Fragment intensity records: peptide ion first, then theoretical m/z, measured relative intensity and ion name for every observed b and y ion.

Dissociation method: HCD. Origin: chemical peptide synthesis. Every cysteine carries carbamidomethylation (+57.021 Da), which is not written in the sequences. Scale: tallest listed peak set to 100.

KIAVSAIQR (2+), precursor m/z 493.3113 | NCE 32
175.119	5	y1
242.186	6	b2
313.223	2	b3
412.292	2	b4
416.262	2	y3
487.299	4	y4
574.331	24	y5
673.399	20	y6
744.436	100	y7
857.520	34	y8

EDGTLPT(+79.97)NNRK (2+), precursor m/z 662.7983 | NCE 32
147.113	11	y1
245.077	12	b2
302.098	7	b3
403.146	52	b4
405.187	32	y6^2
417.257	9	y3
461.729	15	y7^2
512.253	9	y8^2
516.230	13	b5
531.300	32	y4
540.763	20	y9^2
809.367	100	y6
922.451	17	y7
1080.520	7	y9

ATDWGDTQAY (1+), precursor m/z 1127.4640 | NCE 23
288.119	2	b3
381.177	6	y3
474.198	5	b4
482.225	8	y4
531.220	8	b5
597.251	3	y5
646.247	23	b6
654.273	13	y6
747.294	37	b7
840.352	23	y7
875.353	69	b8
946.390	100	b9
955.379	7	y8

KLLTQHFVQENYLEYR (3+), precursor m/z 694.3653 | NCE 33
175.119	29	y1
242.186	16	b2
338.182	94	y2
355.270	13	b3
361.221	61	b6^2
434.756	56	b7^2
456.318	2	b4
467.225	45	y3
484.290	26	b8^2
548.319	26	b9^2
557.762	3	y8^2
580.309	66	y4
584.377	19	b5
612.840	16	b10^2
669.862	16	b11^2
721.436	73	b6
743.372	50	y5
749.360	35	y11^2
751.394	8	b12^2
807.936	2	b13^2
813.389	5	y12^2
857.415	68	y6
863.913	16	y13^2
868.504	18	b7
920.455	39	y14^2
967.572	24	b8
976.997	32	y15^2
986.458	74	y7
1095.631	5	b9
1114.516	100	y8
1213.585	64	y9
1338.716	3	b11
1360.653	37	y10
1497.712	10	y11

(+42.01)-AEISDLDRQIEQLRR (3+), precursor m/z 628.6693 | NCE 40
175.119	100	y1
243.098	40	b2
286.685	12	y4^2
351.206	2	y5^2
356.182	6	b3
471.778	11	y7^2
549.828	21	y8^2
572.363	5	y4
607.342	3	y9^2
663.884	11	y10^2
701.405	3	y5
721.397	5	y11^2
764.913	22	y12^2
821.455	11	y13^2
855.444	3	b14^2
885.977	4	y14^2

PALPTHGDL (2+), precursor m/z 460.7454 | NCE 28
132.102	5	y1
169.097	100	b2
247.129	2	y2
282.181	30	b3
304.150	2	y3
309.174	8	b6^2
320.158	2	y6^2
337.685	8	b7^2
376.701	4	y7^2
379.234	1	b4
395.198	23	b8^2
441.209	24	y4
480.282	3	b5
542.257	8	y5
617.341	3	b6
639.310	97	y6
752.394	51	y7
823.431	30	y8

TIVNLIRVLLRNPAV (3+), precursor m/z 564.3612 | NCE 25
118.086	2	y1
215.139	20	b2
314.207	2	b3
405.763	2	b7^2
455.298	2	b8^2
519.333	1	y9^2
575.875	5	y10^2
632.417	3	y11^2
669.404	4	y6
689.438	19	y12^2
703.454	7	b12^2
738.972	100	y13^2
787.499	5	b14^2
795.514	2	y14^2
909.588	1	b8

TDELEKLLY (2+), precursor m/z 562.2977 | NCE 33
182.081	84	y1
217.082	100	b2
295.165	24	y2
346.124	52	b3
408.249	4	y3
415.219	3	b7^2
459.209	14	b4
536.344	25	y4
588.251	20	b5
665.387	34	y5
716.346	14	b6
778.471	22	y6
829.430	73	b7
907.513	23	y7
942.514	24	b8
1022.540	8	y8

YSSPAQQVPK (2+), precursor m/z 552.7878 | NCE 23
147.113	3	y1
244.166	38	y2
251.103	33	b2
338.135	7	b3
343.234	5	y3
384.224	54	y7^2
427.740	100	y8^2
471.256	4	y9^2
471.293	3	y4
506.225	1	b5
599.351	13	y5
634.283	2	b6
670.388	8	y6
762.342	2	b7
767.441	80	y7
854.473	56	y8
861.410	12	b8
941.505	21	y9

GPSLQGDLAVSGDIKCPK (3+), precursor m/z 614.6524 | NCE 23
155.081	13	b2
242.114	19	b3
244.166	4	y2
323.191	6	y5^2
355.198	13	b4
404.196	5	y3
452.731	10	y8^2
483.256	13	b5
502.266	5	y9^2
532.291	2	y4
537.784	3	y10^2
594.326	5	y11^2
645.375	3	y5
651.840	7	y12^2
655.305	1	b7
680.350	96	y13^2
744.380	100	y14^2
768.389	4	b8
800.922	36	y15^2
817.424	7	y7
839.426	6	b9
844.438	59	y16^2
904.456	14	y8
938.494	3	b10
1003.524	5	y9

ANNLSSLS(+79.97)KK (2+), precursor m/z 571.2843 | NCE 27
147.113	72	y1
186.087	100	b2
275.208	16	y2
300.130	65	b3
413.214	22	b4
478.744	77	y8^2
535.766	49	y9^2
729.354	81	y6
842.438	29	y7
956.481	45	y8

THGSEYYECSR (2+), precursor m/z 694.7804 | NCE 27
175.119	2	y1
239.114	87	b2
262.151	2	y2
296.135	13	b3
383.167	5	b4
422.182	6	y3
512.210	7	b5
551.224	5	y4
644.257	44	y10^2
675.273	4	b6
714.288	9	y5
838.337	2	b7
877.351	14	y6
967.379	2	b8
1006.393	7	y7
1093.426	13	y8
1150.447	100	y9

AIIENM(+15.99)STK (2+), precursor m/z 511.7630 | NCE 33
147.113	6	y1
185.128	50	b2
248.160	6	y2
298.213	5	b3
335.193	12	y3
419.702	12	y7^2
482.228	10	y4
596.271	48	y5
725.313	86	y6
838.398	100	y7
951.482	1	y8